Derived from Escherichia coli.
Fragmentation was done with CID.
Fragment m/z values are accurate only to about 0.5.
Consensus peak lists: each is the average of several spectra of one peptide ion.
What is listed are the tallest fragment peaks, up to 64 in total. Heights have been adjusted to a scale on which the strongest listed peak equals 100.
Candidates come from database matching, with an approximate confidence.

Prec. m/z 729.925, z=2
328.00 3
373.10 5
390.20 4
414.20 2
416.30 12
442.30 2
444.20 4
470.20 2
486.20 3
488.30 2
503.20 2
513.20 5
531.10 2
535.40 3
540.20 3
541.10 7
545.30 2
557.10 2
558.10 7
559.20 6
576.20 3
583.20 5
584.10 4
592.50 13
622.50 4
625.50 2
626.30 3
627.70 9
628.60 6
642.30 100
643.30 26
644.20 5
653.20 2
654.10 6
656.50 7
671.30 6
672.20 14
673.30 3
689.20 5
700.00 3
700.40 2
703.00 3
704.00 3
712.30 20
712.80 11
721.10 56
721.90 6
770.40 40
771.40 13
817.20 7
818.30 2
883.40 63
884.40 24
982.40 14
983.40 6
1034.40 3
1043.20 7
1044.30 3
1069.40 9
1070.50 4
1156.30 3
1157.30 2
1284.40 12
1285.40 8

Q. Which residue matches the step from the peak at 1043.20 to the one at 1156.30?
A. A gap of 113.10 fits leucine or isoleucine (L/I), residue mass 113.08.

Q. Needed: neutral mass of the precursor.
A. 1457.835 Da, found by subtracting 1.00728 from the m/z and multiplying the difference by 2.

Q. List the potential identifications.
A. FGANSVLKPEIKR
Match confidence: 0.99

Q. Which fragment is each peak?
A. [(416.30, "y3+"), (545.30, "y4+"), (558.10, "b6-H2O+"), (576.20, "b6+"), (592.50, "y10++"), (627.70, "y11++"), (642.30, "y5+"), (643.30, "y5+ isotope"), (672.20, "b7-NH3+"), (673.30, "b7-NH3+ isotope"), (689.20, "b7+"), (721.10, "precursor-H2O++"), (770.40, "y6+"), (771.40, "y6+ isotope"), (817.20, "b8+"), (818.30, "b8+ isotope"), (883.40, "y7+"), (884.40, "y7+ isotope"), (982.40, "y8+"), (983.40, "y8+ isotope"), (1043.20, "b10+"), (1044.30, "b10+ isotope"), (1069.40, "y9+"), (1070.50, "y9+ isotope"), (1156.30, "b11+"), (1157.30, "b11+ isotope"), (1284.40, "b12+"), (1285.40, "b12+ isotope")]